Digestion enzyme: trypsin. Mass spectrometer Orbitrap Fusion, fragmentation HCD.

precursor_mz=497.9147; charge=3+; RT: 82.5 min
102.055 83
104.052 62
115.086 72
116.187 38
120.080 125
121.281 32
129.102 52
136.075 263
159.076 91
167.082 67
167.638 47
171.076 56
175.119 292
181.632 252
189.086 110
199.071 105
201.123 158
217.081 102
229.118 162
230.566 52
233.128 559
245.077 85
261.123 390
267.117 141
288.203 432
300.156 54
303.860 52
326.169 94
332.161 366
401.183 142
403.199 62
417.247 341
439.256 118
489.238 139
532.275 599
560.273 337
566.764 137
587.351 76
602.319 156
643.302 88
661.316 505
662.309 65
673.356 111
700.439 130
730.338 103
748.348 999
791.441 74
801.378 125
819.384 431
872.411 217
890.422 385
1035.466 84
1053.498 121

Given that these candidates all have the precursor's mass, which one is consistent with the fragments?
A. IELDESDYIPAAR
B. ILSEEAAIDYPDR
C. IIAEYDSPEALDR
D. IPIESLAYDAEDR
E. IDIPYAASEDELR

E, peptide IDIPYAASEDELR.

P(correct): 0.98
Assignments: 102.055 -> Imm-E | 136.075 -> Imm-Y | 159.076 -> internal-AS | 175.119 -> y1+ | 189.086 -> internal-SE-CO | 199.071 -> internal-SE-H2O | 201.123 -> a2+ | 217.081 -> internal-SE | 229.118 -> b2+ | 233.128 -> internal-PY-CO | 245.077 -> internal-ED | 261.123 -> internal-PY | 288.203 -> y2+ | 326.169 -> internal-DIP | 332.161 -> internal-PYA | 403.199 -> internal-PYAA | 417.247 -> y3+ | 439.256 -> b4+ | 489.238 -> internal-DIPY | 532.275 -> y4+ | 566.764 -> y10-H2O++ | 602.319 -> b5+ | 643.302 -> y5-H2O+ | 661.316 -> y5+ | 673.356 -> b6+ | 730.338 -> y6-H2O+ | 748.348 -> y6+ | 801.378 -> y7-H2O+ | 819.384 -> y7+ | 872.411 -> y8-H2O+ | 890.422 -> y8+ | 1035.466 -> y9-H2O+